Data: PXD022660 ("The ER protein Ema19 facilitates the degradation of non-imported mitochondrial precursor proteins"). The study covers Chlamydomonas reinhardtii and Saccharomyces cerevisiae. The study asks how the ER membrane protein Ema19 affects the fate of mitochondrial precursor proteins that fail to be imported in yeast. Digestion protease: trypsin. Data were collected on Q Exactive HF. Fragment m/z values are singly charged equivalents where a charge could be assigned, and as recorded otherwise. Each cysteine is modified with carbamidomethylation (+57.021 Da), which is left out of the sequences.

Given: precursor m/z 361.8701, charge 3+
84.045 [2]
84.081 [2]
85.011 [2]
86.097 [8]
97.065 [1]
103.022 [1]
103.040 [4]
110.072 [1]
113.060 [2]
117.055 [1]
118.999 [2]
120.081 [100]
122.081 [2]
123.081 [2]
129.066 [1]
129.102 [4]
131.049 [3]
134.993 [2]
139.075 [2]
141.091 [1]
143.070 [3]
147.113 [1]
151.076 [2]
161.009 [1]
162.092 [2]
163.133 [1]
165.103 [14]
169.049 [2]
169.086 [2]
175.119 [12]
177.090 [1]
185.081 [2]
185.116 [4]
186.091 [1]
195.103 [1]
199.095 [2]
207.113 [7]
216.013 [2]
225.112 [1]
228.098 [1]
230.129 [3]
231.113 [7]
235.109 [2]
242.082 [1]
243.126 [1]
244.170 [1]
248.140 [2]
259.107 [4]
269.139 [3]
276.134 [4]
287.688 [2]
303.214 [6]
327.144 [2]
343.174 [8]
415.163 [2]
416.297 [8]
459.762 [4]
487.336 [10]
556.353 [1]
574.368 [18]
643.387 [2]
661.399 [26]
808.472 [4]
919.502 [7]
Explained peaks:
- y1 +R, 175.119
- y2 +K, 303.214
- y3 +L, 416.297
- y4 +A, 487.336
- y4(2+), 244.170
- y5 +S, 574.368
- y5(2+), 287.688
- y6 +S, 661.399
- y7 +F, 808.472
- b2 +FQ, 276.134
- y5-H2O, 556.353
- y6-H2O, 643.387
- y8-NH3, 919.502
- y8-H2O(2+), 459.762
- b2-NH3, 259.107
- a2, 248.140
- internal FS-CO, 207.113
- internal FS, 235.109
- immonium Q-NH3, 84.045
- immonium K-NH3, 84.081
- immonium L/I, 86.097
- immonium F, 120.081
Candidate: FQFSSALKR (99%)
PTMs: none
Elemental formula: C50H78N14O13
Monoisotopic mass: 1082.5873 Da
Precursor mass error: +1.1 ppm
Share of listed intensity explained: 69%
Bond coverage: 7 of 8
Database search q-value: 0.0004
Source protein: Endoplasmic reticulum transmembrane helix translocase (SPF1, P39986)
Organism: Saccharomyces cerevisiae
Observed mass: 1082.588 Da